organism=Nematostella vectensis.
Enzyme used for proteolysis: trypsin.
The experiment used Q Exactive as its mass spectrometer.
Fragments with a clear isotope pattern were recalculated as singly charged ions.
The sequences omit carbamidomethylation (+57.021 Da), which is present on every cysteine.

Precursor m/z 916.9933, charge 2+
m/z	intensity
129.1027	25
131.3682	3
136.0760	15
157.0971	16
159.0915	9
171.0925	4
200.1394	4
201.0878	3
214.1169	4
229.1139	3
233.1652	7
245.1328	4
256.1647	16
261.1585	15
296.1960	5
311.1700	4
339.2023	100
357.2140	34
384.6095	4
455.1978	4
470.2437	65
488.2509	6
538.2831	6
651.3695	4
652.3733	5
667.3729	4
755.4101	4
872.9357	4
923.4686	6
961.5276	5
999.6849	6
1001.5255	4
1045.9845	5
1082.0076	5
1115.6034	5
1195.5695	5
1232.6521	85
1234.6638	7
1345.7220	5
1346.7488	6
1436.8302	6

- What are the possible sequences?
  (carb)-IVTMLPSSPNVIEVYK
How sure: 90%
Alternative assignments: none

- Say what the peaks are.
  538.2831 (y4), 651.3695 (y5), 961.5276 (y8), 1232.6521 (y11), 1345.7220 (y12), 157.0971 (b1), 256.1647 (b2), 357.2140 (b3), 488.2509 (b4), 339.2023 (b3-18), 470.2437 (b4-18), 129.1027 (a1), 214.1169 (int(NV)), 245.1328 (int(ML)), 311.1700 (int(PNV)), 136.0760 (imm(Y))

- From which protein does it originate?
  3-hydroxyisobutyrate dehydrogenase (NEMVEDRAFT_v1g178116, A7RHX8), residues 92 to 107.

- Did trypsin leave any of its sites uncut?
  No missed sites.